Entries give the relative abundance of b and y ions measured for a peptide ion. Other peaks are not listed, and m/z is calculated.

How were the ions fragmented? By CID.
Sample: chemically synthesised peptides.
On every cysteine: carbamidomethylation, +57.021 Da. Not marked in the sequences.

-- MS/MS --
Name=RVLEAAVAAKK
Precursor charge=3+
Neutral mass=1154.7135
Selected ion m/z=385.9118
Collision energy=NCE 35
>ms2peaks
* 881.520  20 = b9
* 739.446  80 = b7
* 658.425  40 = y7
* 640.378  690 = b6
* 587.388  120 = y6
* 569.341  540 = b5
* 516.350  410 = y5
* 505.311  80 = b10++
* 500.314  30 = y10++
* 498.303  270 = b4
* 450.779  60 = y9++
* 441.264  50 = b9++
* 417.282  1000 = y4
* 405.745  80 = b8++
* 370.227  180 = b7++
* 369.261  100 = b3
* 346.245  310 = y3
* 329.716  180 = y7++
* 320.692  140 = b6++
* 294.197  140 = y6++
* 285.174  110 = b5++
* 275.208  50 = y2
* 258.679  250 = y5++
* 256.177  20 = b2
* 249.655  40 = b4++
* 209.145  90 = y4++
* 185.134  20 = b3++
* 147.113  70 = y1

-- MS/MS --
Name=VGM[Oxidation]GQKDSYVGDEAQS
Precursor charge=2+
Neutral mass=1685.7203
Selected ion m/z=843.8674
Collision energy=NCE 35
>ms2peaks
* 1453.626  290 = b14
* 1383.602  140 = y13
* 1382.589  190 = b13
* 1253.547  200 = b12
* 1198.522  50 = y11
* 1138.520  70 = b11
* 1081.498  920 = b10
* 1070.427  20 = y10
* 982.430  420 = b9
* 955.400  80 = y9
* 868.368  70 = y8
* 819.367  110 = b8
* 794.333  70 = y15++
* 791.346  1000 = b15++
* 765.822  70 = y14++
* 732.334  130 = b7
* 727.317  230 = b14++
* 705.305  230 = y7
* 692.305  50 = y13++
* 627.277  80 = b12++
* 617.308  50 = b6
* 606.237  210 = y6
* 599.765  90 = y11++
* 549.215  30 = y5
* 489.213  50 = b5
* 434.188  20 = y4
* 305.146  20 = y3

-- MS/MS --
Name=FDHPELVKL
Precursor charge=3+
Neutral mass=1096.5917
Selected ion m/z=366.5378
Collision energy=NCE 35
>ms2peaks
* 838.409  30 = b7
* 739.341  10 = b6
* 698.445  50 = y6
* 626.257  20 = b5
* 601.392  10 = y5
* 483.756  40 = b8++
* 475.769  770 = y8++
* 472.349  100 = y4
* 419.708  10 = b7++
* 418.255  100 = y7++
* 400.162  330 = b3
* 359.265  60 = y3
* 349.726  1000 = y6++
* 313.632  90 = b5++
* 263.103  20 = b2
* 260.197  30 = y2
* 236.678  10 = y4++
* 132.102  40 = y1

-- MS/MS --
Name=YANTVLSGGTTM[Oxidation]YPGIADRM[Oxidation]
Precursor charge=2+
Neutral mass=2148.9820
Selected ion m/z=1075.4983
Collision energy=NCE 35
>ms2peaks
* 1801.846  10 = y17
* 1713.815  40 = b17
* 1700.798  20 = y16
* 1642.778  160 = b16
* 1601.730  470 = y15
* 1529.694  20 = b15
* 1488.646  420 = y14
* 1472.673  20 = b14
* 1401.614  450 = y13
* 1375.620  270 = b13
* 1344.592  140 = y12
* 1287.571  70 = y11
* 1212.557  220 = b12
* 1186.523  150 = y10
* 1085.475  100 = y9
* 993.967  140 = y19++
* 992.975  120 = b19++
* 964.473  30 = b10
* 958.448  40 = y18++
* 938.440  620 = y8
* 901.427  60 = y17++
* 863.426  30 = b9
* 801.369  30 = y15++
* 775.377  1000 = y7
* 749.383  70 = b7
* 744.827  60 = y14++
* 701.310  30 = y13++
* 678.324  70 = y6
* 662.351  50 = b6
* 644.289  50 = y11++
* 621.302  20 = y5
* 549.267  90 = b5
* 508.218  180 = y4
* 450.198  20 = b4
* 437.181  100 = y3
* 322.154  20 = y2